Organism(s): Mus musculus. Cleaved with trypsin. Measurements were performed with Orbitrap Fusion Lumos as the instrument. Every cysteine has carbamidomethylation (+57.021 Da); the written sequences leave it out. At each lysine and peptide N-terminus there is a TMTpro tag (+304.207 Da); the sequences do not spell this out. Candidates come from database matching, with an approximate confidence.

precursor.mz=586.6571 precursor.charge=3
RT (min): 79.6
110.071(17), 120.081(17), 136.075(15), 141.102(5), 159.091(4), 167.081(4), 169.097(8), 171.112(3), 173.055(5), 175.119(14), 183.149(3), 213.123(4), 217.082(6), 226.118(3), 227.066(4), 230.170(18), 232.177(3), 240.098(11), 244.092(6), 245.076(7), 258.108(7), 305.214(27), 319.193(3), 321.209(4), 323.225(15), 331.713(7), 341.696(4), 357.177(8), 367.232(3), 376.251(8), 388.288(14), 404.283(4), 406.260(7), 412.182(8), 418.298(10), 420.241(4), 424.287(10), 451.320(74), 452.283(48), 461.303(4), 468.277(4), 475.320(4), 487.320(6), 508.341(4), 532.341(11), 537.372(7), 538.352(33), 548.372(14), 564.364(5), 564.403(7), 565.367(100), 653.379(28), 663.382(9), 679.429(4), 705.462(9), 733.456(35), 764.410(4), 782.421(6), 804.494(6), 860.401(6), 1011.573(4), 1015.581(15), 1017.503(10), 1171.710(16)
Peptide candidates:
#1 FLPAAGDEN(deam)SK | 99%
Mods: deamidation on N9
Theoretical neutral mass: 1756.9493 Da
Share of listed intensity explained: 59%
Bonds covered: 8 of 10
Observed mass: 1756.949 Da
Stretches of unproven order: P3-A4, G6-D7
Identified fragments:
b2 565.367
y1 451.320
b1 452.283
b4 733.456
y2 538.352
y3 653.379
intact tag 305.214
imm(F) 120.081
a1 424.287
a4 705.462
int. PA 169.097
int. PAAGD 412.182
int. DE 245.076
a2 537.372
int. AGD 244.092
int. DE-CO 217.082
b5 804.494
y4 782.421
int. GD 173.055
int. PA-CO 141.102
int. DE-H2O 227.066
y4-H2O 764.410